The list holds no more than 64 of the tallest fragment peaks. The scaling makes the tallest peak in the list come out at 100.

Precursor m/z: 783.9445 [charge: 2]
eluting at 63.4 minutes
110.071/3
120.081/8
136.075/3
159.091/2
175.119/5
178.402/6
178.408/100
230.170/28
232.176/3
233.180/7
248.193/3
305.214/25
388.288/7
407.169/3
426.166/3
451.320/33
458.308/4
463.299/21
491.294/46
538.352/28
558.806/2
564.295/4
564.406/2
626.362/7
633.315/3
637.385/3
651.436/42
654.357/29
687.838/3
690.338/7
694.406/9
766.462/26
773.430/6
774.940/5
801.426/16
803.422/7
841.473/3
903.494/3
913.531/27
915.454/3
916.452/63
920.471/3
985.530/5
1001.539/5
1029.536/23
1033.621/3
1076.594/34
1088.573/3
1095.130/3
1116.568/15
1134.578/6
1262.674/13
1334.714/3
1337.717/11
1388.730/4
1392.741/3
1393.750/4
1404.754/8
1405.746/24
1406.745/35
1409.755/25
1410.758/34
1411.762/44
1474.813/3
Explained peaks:
| m/z | ion |
|---|---|
| 916.452 | b4 |
| 491.294 | b1 |
| 651.436 | y3 |
| 1076.594 | y6 |
| 451.320 | y1 |
| 654.357 | b2 |
| 538.352 | y2 |
| 913.531 | y5 |
| 766.462 | y4 |
| 305.214 | tag ion |
| 1029.536 | b5 |
| 463.299 | a1 |
| 801.426 | b3 |
| 1116.568 | b6 |
| 120.081 | imm(F) |
| 626.362 | a2 |
| 773.430 | a3 |
| 774.940 | parent-H2O++ |
| 1001.539 | a5 |
| 426.166 | internal YFD |
| 1088.573 | a6 |
| 136.075 | imm(Y) |
| 159.091 | imm(W) |
Interpretation: [+304.2071]-WYFDLSK[+304.2071]
How sure: 99%
PTMs: a TMTpro tag on the N-terminus and a TMTpro tag on K7
Molecular formula: C64[13C]14H113N11[15N]4O18
Precursor mass error: +0.3 ppm
Bond coverage: 6 of 6
Protein's organism: Homo sapiens
Measured neutral mass: 1565.874 Da

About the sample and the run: Sample: Homo sapiens. Peptides were produced with trypsin as the protease. Instrument used: Orbitrap Fusion Lumos. Fragmentation used: HCD.